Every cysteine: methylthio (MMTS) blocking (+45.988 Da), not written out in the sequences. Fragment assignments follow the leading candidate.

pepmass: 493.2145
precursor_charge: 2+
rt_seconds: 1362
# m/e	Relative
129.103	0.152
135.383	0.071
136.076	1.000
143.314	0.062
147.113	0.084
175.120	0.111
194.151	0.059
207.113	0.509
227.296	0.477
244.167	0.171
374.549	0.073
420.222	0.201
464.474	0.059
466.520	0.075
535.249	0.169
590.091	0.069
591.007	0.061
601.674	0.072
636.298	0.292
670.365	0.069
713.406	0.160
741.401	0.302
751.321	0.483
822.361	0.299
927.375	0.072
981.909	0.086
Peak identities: Y immonium 136.076; a2 207.113; y7 751.321; y8 822.361; y6 636.298; y4 420.222; y5 535.249; y1 175.120
Proposed peptides:
#1 YADTDGSTR (prob. 0.99)
Chemical formula: C39H60N12O18
Theoretical neutral mass: 984.4149 Da
Cleavages seen: 6 of 8
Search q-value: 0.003

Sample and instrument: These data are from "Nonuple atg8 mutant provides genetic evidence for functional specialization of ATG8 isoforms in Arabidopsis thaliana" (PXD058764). Biological source: Arabidopsis thaliana. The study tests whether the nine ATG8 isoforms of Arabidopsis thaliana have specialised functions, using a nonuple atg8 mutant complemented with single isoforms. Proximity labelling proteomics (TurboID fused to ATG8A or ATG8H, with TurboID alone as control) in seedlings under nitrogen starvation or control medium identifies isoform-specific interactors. The sample: strain: Col-0; material: seedlings, 7-day-old; extract: streptavidin pull-down of biotinylated proteins, on-bead trypsin digest. The peptides result from digestion with trypsin. Instrument: Orbitrap Exploris 480; fragmentation: HCD.